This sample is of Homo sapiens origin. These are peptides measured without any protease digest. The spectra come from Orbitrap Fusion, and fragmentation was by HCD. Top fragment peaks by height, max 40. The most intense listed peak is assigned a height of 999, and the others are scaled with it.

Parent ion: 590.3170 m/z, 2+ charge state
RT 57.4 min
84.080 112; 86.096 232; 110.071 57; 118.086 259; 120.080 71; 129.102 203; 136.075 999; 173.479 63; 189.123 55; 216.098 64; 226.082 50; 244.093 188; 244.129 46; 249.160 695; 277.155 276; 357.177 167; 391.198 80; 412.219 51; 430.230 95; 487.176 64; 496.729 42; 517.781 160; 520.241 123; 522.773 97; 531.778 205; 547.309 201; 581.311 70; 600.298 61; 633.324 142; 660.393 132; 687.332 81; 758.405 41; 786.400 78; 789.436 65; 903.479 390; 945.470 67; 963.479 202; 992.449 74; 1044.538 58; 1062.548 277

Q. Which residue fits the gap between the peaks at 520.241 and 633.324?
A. The two peaks differ by 113.083; this matches leucine or isoleucine (L/I), residue mass 113.084.

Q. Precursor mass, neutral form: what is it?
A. The value is 1178.619 Da, the product of (m/z − 1.00728) and 2.

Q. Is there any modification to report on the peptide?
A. None.

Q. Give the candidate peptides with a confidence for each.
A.
- YLNEIKDSVV 0.99

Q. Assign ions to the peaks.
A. 84.080: immonium K-NH3, 86.096: immonium L/I, 118.086: y1, 136.075: immonium Y, 216.098: internal NE-CO, 226.082: internal NE-H2O, 244.093: internal NE, 244.129: internal KD, 249.160: a2, 277.155: b2, 357.177: internal LNE, 391.198: b3, 430.230: internal KDSV, 520.241: b4, 522.773: b9-H2O++, 531.778: b9++, 547.309: y5, 581.311: parent-H2O++, 633.324: b5, 660.393: y6, 789.436: y7, 903.479: y8, 945.470: b8-H2O, 963.479: b8, 1044.538: b9-H2O, 1062.548: b9

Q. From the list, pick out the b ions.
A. b2, b3, b4, b5, b8 and b9.

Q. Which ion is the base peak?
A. The annotation at m/z 136.075 is immonium Y, which stands for the immonium ion of tyrosine.

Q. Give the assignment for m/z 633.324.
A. The peak at m/z 633.324 is the ion b5, which here means the first 5 residues (YLNEI), charge 1+.

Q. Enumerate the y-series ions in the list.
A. y1, y5, y6, y7 and y8.